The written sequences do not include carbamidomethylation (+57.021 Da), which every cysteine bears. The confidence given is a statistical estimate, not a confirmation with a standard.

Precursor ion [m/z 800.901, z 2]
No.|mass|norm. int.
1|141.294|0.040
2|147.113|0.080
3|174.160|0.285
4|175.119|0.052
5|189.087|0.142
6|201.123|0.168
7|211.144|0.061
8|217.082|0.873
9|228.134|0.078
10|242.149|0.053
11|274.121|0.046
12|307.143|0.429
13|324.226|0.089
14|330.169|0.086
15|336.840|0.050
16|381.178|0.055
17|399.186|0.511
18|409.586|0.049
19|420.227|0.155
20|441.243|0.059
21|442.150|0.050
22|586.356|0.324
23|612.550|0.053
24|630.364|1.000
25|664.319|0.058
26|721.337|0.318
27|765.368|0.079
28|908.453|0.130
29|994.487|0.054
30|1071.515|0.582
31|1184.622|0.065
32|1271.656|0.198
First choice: SEISIYYDPLICK
Conf.: almost certain
Mods: only the fixed ones; Matched intensity: 69%; Measured neutral mass: 1599.787 Da; Specificity: one end was not made by the enzyme; Order taken from the database: S1-E2, S4-I5, Y7-D8, P9-L10
Peak annotations:
147.113 y1
189.087 a2
201.123 int IS
211.144 int PL
217.082 b2
274.121 int IC
307.143 y2
324.226 int PLI
330.169 b3
399.186 b4-H2O
420.227 y3
630.364 y5
908.453 y7
1071.515 y8

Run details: In terms of species, the sample is from Caenorhabditis elegans. Digest: trypsin. Run on Q Exactive. Note that fragments of known charge are reported as if singly charged.